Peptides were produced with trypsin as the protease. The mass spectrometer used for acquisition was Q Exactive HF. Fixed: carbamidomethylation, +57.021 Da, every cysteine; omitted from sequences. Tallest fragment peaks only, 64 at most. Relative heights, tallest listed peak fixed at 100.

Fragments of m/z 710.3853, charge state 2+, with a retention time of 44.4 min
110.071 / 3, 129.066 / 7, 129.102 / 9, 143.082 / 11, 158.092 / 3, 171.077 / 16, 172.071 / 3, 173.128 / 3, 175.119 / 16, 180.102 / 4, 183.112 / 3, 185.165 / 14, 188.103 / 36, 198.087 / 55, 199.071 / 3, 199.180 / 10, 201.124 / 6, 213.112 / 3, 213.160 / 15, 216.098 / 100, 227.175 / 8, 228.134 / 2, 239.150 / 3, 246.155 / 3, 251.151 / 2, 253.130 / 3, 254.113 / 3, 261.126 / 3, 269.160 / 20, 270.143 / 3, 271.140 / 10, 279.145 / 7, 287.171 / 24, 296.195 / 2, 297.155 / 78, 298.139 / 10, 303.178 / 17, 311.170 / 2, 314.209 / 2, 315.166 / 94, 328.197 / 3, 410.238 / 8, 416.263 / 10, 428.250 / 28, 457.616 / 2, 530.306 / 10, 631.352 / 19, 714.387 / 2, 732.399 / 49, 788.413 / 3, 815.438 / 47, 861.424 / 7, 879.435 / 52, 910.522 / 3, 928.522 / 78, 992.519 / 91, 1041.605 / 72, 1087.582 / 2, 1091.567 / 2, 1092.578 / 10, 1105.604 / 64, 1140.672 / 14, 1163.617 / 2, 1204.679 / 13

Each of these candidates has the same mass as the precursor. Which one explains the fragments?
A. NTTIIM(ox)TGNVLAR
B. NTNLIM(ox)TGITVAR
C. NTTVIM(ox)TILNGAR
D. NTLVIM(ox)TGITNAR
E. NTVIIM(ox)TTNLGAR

Option E. Matched b and y ions: 4 for A, 5 for B, 6 for C, 10 for D and 14 for E.

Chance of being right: 99%
Fragment assignments:
- internal GA, 129.066
- y1-NH3, 158.092
- internal TV-CO, 173.128
- y1, 175.119
- internal TV-H2O, 183.112
- internal VI-CO, 185.165
- a2, 188.103
- b2-H2O, 198.087
- b2-NH3, 199.071
- internal II-CO, 199.180
- internal TV, 201.124
- internal VI, 213.160
- b2, 216.098
- internal II, 227.175
- internal NL, 228.134
- y2, 246.155
- internal IM(ox), 261.126
- a3, 287.171
- internal TVI-H2O, 296.195
- b3-H2O, 297.155
- b3-NH3, 298.139
- y3, 303.178
- internal TVI, 314.209
- b3, 315.166
- b4-H2O, 410.238
- y4, 416.263
- b4, 428.250
- y5, 530.306
- y6, 631.352
- y7-H2O, 714.387
- y7, 732.399
- y8-CH4SO, 815.438
- y8-H2O, 861.424
- y8, 879.435
- y9-CH4SO, 928.522
- y9, 992.519
- y10-CH4SO, 1041.605
- y10, 1105.604
- y11-CH4SO, 1140.672
- y11, 1204.679